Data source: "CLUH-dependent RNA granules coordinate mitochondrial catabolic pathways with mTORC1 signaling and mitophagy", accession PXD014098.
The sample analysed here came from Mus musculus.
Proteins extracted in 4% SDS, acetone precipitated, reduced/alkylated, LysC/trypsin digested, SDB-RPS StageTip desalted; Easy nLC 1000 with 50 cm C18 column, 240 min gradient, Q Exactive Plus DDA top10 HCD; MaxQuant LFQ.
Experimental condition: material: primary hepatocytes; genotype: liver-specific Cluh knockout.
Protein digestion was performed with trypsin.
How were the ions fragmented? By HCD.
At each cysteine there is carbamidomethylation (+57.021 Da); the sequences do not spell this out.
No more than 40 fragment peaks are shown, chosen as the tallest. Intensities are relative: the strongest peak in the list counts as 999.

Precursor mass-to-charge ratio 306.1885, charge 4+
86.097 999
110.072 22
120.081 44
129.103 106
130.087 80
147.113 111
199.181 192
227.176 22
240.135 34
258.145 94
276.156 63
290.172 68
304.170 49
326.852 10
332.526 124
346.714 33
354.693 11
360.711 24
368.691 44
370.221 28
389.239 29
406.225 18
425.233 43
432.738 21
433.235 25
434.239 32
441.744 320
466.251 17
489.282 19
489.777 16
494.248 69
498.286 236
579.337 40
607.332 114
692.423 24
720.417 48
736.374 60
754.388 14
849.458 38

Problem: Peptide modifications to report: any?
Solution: None to report.

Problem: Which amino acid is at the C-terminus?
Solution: K = lysine.

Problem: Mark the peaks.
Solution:
- y(1) +K, 147.113
- y(2) +E, 276.156
- y(3) +I, 389.239
- y(6) 2+ +REH, 406.225
- y(7) 2+ +A, 441.744
- y(8) 2+ +I, 498.286
- y(8) 3+, 332.526
- y(9) 3+ +I, 370.221
- b(2) +LI, 227.176
- y(1)-H2O, 129.103
- y(1)-NH3, 130.087
- y(2)-H2O, 258.145
- y(7)-H2O 2+, 432.738
- y(7)-NH3 2+, 433.235
- y(8)-H2O 2+, 489.282
- y(8)-NH3 2+, 489.777
- a(2), 199.181
- internal-AREH, 494.248
- Imm-L/I, 86.097
- Imm-H, 110.072

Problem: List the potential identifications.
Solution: LIIAREHIEK
Posterior probability: 99%

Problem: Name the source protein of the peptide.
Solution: Medium-chain specific acyl-CoA dehydrogenase, mitochondrial (Acadm, P45952), residues 409 to 418.

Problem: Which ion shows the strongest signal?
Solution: The ion Imm-L/I accounts for m/z 86.097: the immonium ion of leucine or isoleucine.

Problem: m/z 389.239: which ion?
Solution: Ion: y(3). m/z: 389.239. Corresponds to the last 3 residues (IEK), charge 1+.